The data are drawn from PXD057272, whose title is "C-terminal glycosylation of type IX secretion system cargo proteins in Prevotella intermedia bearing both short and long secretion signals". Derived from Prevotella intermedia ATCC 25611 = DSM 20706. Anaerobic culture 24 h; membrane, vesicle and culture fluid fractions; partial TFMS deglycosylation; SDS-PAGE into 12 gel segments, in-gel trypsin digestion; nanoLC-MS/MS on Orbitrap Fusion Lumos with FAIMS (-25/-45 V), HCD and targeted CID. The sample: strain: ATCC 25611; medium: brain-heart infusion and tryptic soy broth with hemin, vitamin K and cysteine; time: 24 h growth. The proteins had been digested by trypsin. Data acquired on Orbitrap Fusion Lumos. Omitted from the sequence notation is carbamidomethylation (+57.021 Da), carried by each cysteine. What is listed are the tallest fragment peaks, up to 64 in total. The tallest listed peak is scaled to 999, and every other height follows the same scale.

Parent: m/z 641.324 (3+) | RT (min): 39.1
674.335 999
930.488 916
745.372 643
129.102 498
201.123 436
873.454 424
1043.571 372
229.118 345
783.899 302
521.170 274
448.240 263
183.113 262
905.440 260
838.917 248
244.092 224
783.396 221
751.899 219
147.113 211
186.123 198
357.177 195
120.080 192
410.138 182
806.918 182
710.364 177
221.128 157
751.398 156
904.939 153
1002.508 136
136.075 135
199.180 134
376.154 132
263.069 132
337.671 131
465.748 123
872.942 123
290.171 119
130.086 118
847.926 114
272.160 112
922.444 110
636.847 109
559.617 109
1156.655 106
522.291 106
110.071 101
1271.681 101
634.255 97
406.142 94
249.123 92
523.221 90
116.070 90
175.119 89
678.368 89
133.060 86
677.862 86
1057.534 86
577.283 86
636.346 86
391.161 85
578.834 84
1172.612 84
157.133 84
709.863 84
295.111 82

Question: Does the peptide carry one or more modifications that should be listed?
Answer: Yes, oxidation on M5 and methylation on E16.

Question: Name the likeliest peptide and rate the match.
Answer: LDQFM[+15.9949]DLIGKAPESAE[+14.0157]K
Confidence in the match: probable, 90%

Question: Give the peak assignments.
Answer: 120.080 -> F immonium | 129.102 -> y1-H2O | 130.086 -> y1-NH3 | 147.113 -> y1 | 186.123 -> GK internal | 201.123 -> a2 | 229.118 -> b2 | 244.092 -> DQ internal | 263.069 -> M[+15.9949]D internal | 272.160 -> y2-H2O | 290.171 -> y2 | 295.111 -> FM[+15.9949] internal | 337.671 -> y6(2+) | 357.177 -> b3 | 376.154 -> M[+15.9949]DL internal | 391.161 -> DQF internal | 410.138 -> FM[+15.9949]D internal | 448.240 -> y4 | 465.748 -> y9(2+) | 522.291 -> y10(2+) | 523.221 -> FM[+15.9949]DL internal | 577.283 -> y5 | 578.834 -> y11(2+) | 634.255 -> b5-NH3 | 636.346 -> y12(2+) | 636.847 -> y12(2+)+i | 674.335 -> y6 | 677.862 -> y13-CH4SO(2+) | 678.368 -> y13-CH4SO(2+)+i | 709.863 -> y13(2+) | 745.372 -> y7 | 751.398 -> y14-CH4SO(2+) | 751.899 -> y14-CH4SO(2+)+i | 783.396 -> y14(2+) | 783.899 -> y14(2+)+i | 838.917 -> y15-NH3(2+) | 872.942 -> y16-CH4SO(2+) | 904.939 -> y16(2+) | 905.440 -> y16(2+)+i | 930.488 -> y9 | 1043.571 -> y10 | 1156.655 -> y11 | 1271.681 -> y12

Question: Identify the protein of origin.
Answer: OmpA family protein (CTI18_04220, A0A0S3UKV8), residues 269 to 285 (other genes whose proteins hold it: 4).

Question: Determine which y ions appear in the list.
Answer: y1, y2, y4, y5, y6, y7, y9, y10, y11, y12, y13, y14 and y16.

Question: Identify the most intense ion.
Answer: The peak at m/z 674.335 belongs to y6, i.e. the last 6 residues (PESAEK), charge 1+.

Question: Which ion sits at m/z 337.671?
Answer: The annotation at m/z 337.671 is y6(2+), which stands for the last 6 residues (PESAEK), charge 2+.